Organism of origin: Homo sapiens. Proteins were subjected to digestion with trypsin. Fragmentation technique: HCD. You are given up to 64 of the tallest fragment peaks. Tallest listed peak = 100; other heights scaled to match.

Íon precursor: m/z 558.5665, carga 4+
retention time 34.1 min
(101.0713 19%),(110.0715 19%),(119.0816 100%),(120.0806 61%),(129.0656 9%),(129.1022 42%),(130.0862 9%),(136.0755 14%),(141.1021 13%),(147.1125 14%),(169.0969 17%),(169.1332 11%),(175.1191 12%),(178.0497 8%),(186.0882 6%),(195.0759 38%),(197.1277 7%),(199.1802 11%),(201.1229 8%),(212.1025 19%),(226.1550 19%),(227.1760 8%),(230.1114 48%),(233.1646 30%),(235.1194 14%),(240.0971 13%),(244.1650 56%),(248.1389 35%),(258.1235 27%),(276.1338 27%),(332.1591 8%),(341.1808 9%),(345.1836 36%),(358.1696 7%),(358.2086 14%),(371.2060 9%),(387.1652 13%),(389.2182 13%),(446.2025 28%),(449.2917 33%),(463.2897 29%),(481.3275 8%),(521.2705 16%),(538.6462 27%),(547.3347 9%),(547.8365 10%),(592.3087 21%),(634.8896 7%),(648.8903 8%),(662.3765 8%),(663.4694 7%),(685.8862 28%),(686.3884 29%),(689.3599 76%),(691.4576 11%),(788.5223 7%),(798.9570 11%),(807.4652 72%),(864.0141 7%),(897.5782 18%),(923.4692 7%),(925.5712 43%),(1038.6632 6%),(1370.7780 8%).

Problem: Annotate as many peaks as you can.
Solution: 147.1125 y1+; 244.1650 y2+; 358.2086 y3+; 521.2705 y4+; 592.3087 y5+; 689.3599 y6+; 345.1836 y6++; 923.4692 y8+; 807.4652 y14++; 538.6462 y14+++; 864.0141 y15++; 230.1114 b2+; 358.1696 b3+; 129.1022 y1-H2O+; 130.0862 y1-NH3+; 226.1550 y2-H2O+; 341.1808 y3-NH3+; 798.9570 y14-NH3++; 212.1025 b2-H2O+; 332.1591 int PAY; 389.2182 int QFI; 446.2025 int PAYN; 691.4576 int PVKRPI; 101.0713 imm Q; 110.0715 imm H; 120.0806 imm F; 136.0755 imm Y

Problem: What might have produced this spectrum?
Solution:
- TQQFIPVKRPIPHPAYNPK | 99%

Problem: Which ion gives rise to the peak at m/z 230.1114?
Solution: That peak, m/z 230.1114, is b2+: the first 2 residues (TQ), charge 1+.

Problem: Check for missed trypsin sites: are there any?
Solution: Total missed: 1 (after K8).

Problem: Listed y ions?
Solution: y1, y2, y3, y4, y5, y6, y8, y14 and y15.